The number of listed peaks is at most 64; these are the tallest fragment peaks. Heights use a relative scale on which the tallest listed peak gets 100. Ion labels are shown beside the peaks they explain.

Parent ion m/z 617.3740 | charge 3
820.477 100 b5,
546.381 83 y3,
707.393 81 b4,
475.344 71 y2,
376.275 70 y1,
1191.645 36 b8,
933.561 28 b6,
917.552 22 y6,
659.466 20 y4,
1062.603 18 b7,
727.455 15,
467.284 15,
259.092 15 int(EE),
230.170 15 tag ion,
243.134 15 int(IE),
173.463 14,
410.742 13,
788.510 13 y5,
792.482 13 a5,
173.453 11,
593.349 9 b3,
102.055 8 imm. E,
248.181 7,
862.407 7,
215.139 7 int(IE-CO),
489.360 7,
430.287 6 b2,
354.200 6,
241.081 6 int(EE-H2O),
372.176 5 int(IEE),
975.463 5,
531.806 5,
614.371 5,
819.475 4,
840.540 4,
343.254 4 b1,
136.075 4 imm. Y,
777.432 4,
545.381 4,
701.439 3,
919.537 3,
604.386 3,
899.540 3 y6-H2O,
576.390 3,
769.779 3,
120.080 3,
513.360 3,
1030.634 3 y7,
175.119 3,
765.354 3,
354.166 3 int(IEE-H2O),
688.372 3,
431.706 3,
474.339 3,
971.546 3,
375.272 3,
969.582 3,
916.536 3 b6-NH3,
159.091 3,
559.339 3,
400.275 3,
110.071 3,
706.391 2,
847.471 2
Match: [TMT6plex]-LSYNIIEEIAVK[TMT6plex] 99%
Theoretical neutral mass: 1849.0966 Da
Error: +1.9 ppm
Backbone bonds with an ion: 11 of 11
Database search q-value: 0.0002
Source protein: Fibrous sheath-interacting protein 2 (FSIP2, Q5CZC0)
Location: 6174-6185
Measured neutral mass: 1849.100 Da
Residues whose order the peaks leave open: none

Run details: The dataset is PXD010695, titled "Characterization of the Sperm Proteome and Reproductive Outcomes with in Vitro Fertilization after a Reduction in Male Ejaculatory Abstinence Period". Sample origin: Homo sapiens. Recorded for this sample: material: sperm from semen; clinical group: normal. The proteins had been digested by trypsin. Data were collected with HCD fragmentation on Orbitrap Fusion.